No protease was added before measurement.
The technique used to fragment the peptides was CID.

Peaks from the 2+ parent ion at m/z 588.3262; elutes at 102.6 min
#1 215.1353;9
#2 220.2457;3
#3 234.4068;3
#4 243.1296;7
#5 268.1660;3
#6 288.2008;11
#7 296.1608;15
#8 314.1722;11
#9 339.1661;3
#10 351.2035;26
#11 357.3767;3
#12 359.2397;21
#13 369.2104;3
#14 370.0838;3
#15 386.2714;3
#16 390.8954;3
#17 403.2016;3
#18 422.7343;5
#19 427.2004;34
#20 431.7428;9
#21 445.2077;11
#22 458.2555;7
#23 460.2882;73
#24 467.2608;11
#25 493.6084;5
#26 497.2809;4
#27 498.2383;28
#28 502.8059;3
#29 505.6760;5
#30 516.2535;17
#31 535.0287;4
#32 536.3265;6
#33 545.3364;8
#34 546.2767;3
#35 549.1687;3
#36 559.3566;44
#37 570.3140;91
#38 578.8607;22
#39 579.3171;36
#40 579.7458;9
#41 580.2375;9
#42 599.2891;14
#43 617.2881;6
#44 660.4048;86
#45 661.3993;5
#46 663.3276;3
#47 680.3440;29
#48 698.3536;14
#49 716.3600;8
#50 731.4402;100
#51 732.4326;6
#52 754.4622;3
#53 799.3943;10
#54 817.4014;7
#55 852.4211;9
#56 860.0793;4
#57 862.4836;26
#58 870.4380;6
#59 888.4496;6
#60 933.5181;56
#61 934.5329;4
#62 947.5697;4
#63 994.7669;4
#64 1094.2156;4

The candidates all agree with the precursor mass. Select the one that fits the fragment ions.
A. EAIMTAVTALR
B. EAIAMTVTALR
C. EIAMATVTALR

Candidate C, EIAMATVTALR.

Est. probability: 99%
Peak labels: 731.44 [y7] | 660.40 [y6] | 460.29 [y4] | 933.52 [y9] | 559.36 [y5] | 579.32 [precursor-H2O(2+)] | 427.20 [b4-H2O] | 498.24 [b5-H2O] | 862.48 [y8] | 359.24 [y3] | 516.25 [b5] | 296.16 [b3-H2O] | 698.35 [b7-H2O] | 599.29 [b6-H2O] | 314.17 [b3] | 445.21 [b4] | 288.20 [y2] | 467.26 [y9(2+)] | 799.39 [b8-H2O] | 215.14 [a2] | 431.74 [y8(2+)] | 716.36 [b7] | 458.26 [y9-H2O(2+)] | 817.40 [b8] | 243.13 [b2] | 617.29 [b6] | 870.44 [b9-H2O] | 888.45 [b9] | 422.73 [y8-H2O(2+)] | 403.20 [internal-MATV]